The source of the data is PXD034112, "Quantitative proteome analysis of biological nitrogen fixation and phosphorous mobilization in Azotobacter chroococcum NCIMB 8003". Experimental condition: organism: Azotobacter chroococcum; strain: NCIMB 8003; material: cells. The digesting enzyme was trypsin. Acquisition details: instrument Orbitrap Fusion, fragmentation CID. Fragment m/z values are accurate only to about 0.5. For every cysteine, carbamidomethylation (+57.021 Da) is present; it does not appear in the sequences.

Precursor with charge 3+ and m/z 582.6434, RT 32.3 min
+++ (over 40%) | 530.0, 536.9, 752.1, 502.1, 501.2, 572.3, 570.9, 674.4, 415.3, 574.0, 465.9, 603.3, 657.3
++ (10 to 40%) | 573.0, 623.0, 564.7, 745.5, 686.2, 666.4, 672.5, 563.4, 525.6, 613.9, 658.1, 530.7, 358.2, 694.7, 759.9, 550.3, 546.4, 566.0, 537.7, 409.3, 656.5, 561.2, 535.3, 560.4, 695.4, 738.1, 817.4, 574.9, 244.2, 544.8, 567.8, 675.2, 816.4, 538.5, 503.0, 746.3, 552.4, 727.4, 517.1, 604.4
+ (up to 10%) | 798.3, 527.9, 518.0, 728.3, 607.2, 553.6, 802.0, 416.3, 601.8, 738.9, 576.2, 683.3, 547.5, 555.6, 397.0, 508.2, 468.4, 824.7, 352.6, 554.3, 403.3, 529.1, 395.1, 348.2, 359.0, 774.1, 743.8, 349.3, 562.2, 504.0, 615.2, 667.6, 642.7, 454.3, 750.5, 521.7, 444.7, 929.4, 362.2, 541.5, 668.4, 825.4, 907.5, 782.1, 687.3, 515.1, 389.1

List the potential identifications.
HTHQEALLAAATSGNPK
Certainty: 0.99
Other possibilities: none found

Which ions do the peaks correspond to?
| m/z | ion |
|---|---|
| 244.2 | y2 |
| 348.2 | a3 |
| 358.2 | y3 |
| 415.3 | y4 |
| 416.3 | y4 13C |
| 501.2 | b9++ |
| 536.9 | b10++ |
| 572.3 | b11++ |
| 603.3 | y6 |
| 604.4 | y6 13C |
| 623.0 | b12++ |
| 666.4 | b13++ |
| 674.4 | y7 |
| 675.2 | y7 13C |
| 745.5 | y8 |
| 752.1 | b15++ |
| 816.4 | y9 |
| 817.4 | b7 |

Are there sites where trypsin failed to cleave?
None were missed.

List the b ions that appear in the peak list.
b7, b9, b10, b11, b12, b13 and b15.

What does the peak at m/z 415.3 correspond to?
Peak at m/z 415.3, assigned y4: the last 4 residues (GNPK), charge 1+.